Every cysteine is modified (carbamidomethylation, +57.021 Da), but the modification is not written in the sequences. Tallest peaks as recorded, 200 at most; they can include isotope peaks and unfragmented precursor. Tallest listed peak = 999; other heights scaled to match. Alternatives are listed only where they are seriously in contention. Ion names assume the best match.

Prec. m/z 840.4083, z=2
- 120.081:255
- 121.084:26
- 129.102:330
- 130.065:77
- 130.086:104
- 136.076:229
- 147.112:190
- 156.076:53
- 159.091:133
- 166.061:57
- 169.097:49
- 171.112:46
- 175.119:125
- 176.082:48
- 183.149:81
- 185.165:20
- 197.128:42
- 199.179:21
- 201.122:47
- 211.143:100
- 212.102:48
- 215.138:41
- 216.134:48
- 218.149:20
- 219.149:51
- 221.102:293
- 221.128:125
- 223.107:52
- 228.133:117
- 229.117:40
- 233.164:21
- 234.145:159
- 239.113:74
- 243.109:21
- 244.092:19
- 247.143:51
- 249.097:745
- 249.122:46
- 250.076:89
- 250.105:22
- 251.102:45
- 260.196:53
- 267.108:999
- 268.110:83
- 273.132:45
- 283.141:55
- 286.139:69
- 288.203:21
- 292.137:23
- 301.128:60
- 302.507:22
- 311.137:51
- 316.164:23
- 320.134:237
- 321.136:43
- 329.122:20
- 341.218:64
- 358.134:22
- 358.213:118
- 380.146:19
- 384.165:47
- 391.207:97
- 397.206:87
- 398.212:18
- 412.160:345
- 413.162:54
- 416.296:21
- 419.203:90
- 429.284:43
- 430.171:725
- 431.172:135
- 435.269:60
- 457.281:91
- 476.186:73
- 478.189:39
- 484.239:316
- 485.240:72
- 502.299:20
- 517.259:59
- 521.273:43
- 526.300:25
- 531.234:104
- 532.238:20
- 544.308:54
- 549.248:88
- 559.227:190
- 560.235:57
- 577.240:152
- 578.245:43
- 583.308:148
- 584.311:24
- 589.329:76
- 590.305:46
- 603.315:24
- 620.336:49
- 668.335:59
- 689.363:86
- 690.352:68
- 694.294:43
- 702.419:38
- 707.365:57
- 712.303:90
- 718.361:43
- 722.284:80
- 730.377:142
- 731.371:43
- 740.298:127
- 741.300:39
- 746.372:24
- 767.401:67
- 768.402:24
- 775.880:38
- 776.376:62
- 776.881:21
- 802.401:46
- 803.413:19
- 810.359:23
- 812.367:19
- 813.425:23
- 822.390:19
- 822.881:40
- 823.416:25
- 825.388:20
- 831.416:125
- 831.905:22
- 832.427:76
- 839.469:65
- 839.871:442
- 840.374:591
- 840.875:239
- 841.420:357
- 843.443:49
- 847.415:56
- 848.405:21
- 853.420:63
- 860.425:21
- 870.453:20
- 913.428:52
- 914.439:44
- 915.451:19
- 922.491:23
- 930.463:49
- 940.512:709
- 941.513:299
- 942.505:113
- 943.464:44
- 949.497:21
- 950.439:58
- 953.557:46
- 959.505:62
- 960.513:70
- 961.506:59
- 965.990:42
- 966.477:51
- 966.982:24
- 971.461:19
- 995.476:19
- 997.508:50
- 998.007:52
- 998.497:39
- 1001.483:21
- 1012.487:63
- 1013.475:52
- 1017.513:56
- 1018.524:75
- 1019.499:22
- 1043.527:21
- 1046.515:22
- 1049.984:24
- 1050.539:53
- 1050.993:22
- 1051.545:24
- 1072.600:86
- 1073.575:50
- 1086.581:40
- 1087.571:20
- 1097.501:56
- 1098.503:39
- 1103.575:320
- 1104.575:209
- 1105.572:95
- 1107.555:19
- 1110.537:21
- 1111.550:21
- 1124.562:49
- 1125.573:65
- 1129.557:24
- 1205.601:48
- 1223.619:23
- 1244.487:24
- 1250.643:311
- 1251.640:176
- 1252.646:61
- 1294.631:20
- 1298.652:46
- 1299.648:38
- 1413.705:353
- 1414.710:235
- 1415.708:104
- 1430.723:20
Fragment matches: 120.081 imm(F); 121.084 imm(F)+i; 129.102 y1-18; 130.086 y1-17; 136.076 imm(Y); 147.112 y1; 183.149 int. PL-28; 211.143 int. PL; 216.134 y2-18; 219.149 int. FV-28; 223.107 int. SY-28; 234.145 y2; 239.113 a2; 247.143 int. FV; 249.097 b2-18; 251.102 int. SY; 267.108 b2; 268.110 b2+i; 273.132 int. HY-28; 283.141 int. YF-28; 301.128 int. HY; 311.137 int. YF; 358.213 int. PLF; 397.206 y3; 398.212 y3+i; 412.160 b3-18; 413.162 b3-18+i; 430.171 b3; 431.172 b3+i; 457.281 int. PLFV; 484.239 y4; 485.240 y4+i; 521.273 int. FYPL; 544.308 int. PLFVS; 549.248 a4; 559.227 b4-18; 560.235 b4-18+i; 577.240 b4; 578.245 b4+i; 583.308 y5; 584.311 y5+i; 712.303 a5; 730.377 y6; 740.298 b5; 741.300 b5+i; 775.880 y12^2; 776.376 y12^2+i; 776.881 y12^2+2i; 940.512 y8; 941.513 y8+i; 950.439 b7; 1097.501 b8; 1098.503 b8+i; 1103.575 y9; 1104.575 y9+i; 1105.572 y9+2i; 1250.643 y10; 1251.640 y10+i; 1252.646 y10+2i; 1413.705 y11; 1414.710 y11+i; 1415.708 y11+2i
Proposed sequence: EHYFYPLFVSYSK (99%)
Mods: none
Theoretical neutral mass: 1678.8031 Da
Explained intensity: 56%
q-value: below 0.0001
Source protein: Leucine-rich PPR motif-containing protein, mitochondrial (A0A7M7LV84)
Another precursor seems to contribute: ANNGKELDAVLWTSGLTNEENLK, 3+, precursor 839.43. Ions: 260.196 y2; 746.372 y6; 847.415 y7; 1017.513 y9; 1205.601 y11

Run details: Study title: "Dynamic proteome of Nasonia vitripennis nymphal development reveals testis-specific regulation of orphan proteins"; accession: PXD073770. The sample was obtained from Nasonia vitripennis. Peptides were produced with trypsin as the protease. Which instrument? Q Exactive HF.